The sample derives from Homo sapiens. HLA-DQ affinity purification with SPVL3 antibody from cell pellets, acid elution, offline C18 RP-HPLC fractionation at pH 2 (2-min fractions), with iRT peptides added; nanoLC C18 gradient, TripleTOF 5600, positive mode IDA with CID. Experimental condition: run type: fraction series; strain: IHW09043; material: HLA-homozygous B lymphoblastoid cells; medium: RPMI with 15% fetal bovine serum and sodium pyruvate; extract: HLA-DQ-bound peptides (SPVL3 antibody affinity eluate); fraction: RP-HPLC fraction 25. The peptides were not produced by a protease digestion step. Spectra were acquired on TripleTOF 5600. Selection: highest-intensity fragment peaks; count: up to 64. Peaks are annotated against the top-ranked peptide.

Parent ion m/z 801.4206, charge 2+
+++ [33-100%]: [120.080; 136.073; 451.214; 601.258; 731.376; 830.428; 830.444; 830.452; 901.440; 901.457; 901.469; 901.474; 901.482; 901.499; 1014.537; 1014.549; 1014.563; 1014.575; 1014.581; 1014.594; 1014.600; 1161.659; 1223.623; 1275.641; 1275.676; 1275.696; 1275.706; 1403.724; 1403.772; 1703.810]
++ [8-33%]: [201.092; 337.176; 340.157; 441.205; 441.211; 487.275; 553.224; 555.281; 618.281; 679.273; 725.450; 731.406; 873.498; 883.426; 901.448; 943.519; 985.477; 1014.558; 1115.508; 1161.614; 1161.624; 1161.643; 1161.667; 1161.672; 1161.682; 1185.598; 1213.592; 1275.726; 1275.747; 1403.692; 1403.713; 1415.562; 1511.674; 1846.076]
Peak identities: 618.28 (y(6)); 731.38 (y(7) +L); 830.44 (y(8) +V); 901.47 (y(9) +A); 1014.56 (y(10) +L); 1161.62 (y(11) +F); 1275.68 (y(12) +N); 1403.72 (y(13) +Q); 441.21 (b(4)); 201.09 (y(2)-H2O); 601.26 (y(6)-NH3); 340.16 (internal PQN); 120.08 (imm. F)
Peptide candidates:
1) TPQNFLAVLRGDAEA 99%
Modified residues: none
Monoisotopic mass: 1600.8209 Da
Explained intensity: 22%
Cleavages seen: 8 of 14
Protein: Legumain (LGMN, Q99538)
Protein positions: 109-123
Organism: Homo sapiens
Measured neutral mass: 1600.827 Da